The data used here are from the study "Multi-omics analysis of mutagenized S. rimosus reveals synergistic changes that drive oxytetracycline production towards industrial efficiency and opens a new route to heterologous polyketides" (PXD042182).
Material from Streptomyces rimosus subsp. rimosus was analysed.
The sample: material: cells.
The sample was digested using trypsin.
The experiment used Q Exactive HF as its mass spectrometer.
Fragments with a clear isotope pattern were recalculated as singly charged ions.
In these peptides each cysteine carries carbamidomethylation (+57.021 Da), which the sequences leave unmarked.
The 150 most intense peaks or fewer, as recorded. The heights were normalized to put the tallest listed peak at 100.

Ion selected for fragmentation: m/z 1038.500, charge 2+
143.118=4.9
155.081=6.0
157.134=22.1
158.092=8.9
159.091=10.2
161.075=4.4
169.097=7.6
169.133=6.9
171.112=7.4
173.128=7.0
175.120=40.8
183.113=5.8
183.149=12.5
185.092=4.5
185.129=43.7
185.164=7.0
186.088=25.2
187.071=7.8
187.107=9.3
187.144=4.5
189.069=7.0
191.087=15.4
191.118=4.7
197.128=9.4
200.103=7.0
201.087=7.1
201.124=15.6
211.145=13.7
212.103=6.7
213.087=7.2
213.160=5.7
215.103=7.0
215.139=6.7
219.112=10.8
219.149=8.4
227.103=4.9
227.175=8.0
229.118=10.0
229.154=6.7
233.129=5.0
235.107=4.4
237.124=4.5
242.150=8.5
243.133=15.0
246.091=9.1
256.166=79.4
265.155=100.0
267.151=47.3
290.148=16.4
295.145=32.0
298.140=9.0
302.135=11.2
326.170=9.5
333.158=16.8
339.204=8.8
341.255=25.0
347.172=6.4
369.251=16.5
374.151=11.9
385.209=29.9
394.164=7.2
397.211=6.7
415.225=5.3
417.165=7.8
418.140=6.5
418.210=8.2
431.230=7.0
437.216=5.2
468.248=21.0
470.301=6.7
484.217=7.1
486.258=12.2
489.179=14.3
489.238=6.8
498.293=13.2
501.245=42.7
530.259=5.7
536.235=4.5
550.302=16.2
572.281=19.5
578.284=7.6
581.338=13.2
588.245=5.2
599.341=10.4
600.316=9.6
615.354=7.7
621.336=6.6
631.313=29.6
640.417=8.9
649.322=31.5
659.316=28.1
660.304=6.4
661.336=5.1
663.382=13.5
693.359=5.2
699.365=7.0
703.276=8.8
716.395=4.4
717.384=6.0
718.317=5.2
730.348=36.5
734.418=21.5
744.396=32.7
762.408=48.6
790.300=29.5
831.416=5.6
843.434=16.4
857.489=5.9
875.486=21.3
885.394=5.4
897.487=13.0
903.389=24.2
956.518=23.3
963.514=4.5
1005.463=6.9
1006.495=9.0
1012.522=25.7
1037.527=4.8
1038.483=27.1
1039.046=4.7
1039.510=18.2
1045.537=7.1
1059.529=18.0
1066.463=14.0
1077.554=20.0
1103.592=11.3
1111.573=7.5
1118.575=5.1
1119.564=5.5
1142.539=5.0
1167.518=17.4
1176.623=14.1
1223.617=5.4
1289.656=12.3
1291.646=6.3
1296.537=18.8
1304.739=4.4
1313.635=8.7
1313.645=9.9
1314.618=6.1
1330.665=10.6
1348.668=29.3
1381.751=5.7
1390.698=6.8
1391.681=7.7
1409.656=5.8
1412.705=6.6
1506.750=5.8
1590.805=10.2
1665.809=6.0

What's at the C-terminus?
Valine, symbol V.

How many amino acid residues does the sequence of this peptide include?
The peptide is 19 residues long.

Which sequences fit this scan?
- IAAIETYLSDVDGMNAFFV [high]

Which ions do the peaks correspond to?
| m/z | ion |
|---|---|
| 157.134 | a2 |
| 185.129 | b2 |
| 256.166 | b3 |
| 265.155 | y2 |
| 302.135 | internal SDV |
| 333.158 | internal NAF |
| 341.255 | a4 |
| 369.251 | b4 |
| 374.151 | internal GMNA |
| 385.209 | internal AAIE |
| 394.164 | internal ETY |
| 417.165 | internal SDVD |
| 418.140 | internal DGMN |
| 470.301 | a5 |
| 498.293 | b5 |
| 581.338 | b6-H2O |
| 599.341 | b6 |
| 744.396 | b7-H2O |
| 762.408 | b7 |
| 857.489 | b8-H2O |
| 875.486 | b8 |
| 1059.529 | b10-H2O |
| 1077.554 | b10 |
| 1176.623 | b11 |
| 1291.646 | b12 |
| 1314.618 | y12 |
| 1330.665 | b13-H2O |
| 1348.668 | b13 |

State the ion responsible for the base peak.
m/z 265.155 is identified as y2, representing the last 2 residues (FV), charge 1+.

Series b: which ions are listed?
b2, b3, b4, b5, b6, b7, b8, b10, b11, b12 and b13.